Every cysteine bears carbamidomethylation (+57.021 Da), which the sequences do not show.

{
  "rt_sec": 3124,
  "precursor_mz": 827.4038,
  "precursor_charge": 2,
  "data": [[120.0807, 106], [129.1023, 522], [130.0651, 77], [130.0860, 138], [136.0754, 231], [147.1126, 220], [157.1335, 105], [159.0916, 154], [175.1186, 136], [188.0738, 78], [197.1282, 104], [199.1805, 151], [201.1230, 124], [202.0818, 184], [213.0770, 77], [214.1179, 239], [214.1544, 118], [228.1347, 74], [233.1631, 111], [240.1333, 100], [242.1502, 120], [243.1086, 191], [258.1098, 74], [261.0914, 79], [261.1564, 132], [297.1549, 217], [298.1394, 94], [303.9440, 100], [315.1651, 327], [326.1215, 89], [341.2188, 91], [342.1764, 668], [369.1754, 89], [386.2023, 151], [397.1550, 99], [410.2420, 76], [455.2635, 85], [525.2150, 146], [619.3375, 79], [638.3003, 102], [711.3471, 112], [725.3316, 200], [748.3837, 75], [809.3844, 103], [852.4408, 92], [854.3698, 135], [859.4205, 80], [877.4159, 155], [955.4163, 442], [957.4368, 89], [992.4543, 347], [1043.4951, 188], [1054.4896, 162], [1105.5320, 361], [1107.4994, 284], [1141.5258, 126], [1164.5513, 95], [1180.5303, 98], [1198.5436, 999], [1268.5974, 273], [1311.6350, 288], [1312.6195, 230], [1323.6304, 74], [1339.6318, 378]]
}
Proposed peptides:
1. NSIAYLDEETGSLNK (0.99)
Modified residues: none; Formula: C70H112N18O28; Theoretical neutral mass: 1652.7893 Da; Error: +2.2 ppm; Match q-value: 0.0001; Protein match: Collagen alpha-2(I) chain (Col1a2, Q01149); Protein positions: 1280-1294; Species: Mus musculus; Residues the ladder does not order: N1-S2, T10-L13
Peak annotations:
129.1023	y1-H2O
130.0860	y1-NH3
136.0754	imm Y
147.1126	y1
202.0818	b2
261.1564	y2
297.1549	b3-H2O
298.1394	b3-NH3
315.1651	b3
369.1754	b4-NH3
386.2023	b4
619.3375	y6
748.3837	y7
859.4205	y8-H2O
877.4159	y8
992.4543	y9
1105.5320	y10
1268.5974	y11
1339.6318	y12

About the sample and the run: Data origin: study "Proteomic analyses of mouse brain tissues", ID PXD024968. The sample was taken from Mus musculus. Protease: trypsin. Spectra from Q Exactive HF, fragmentation method HCD.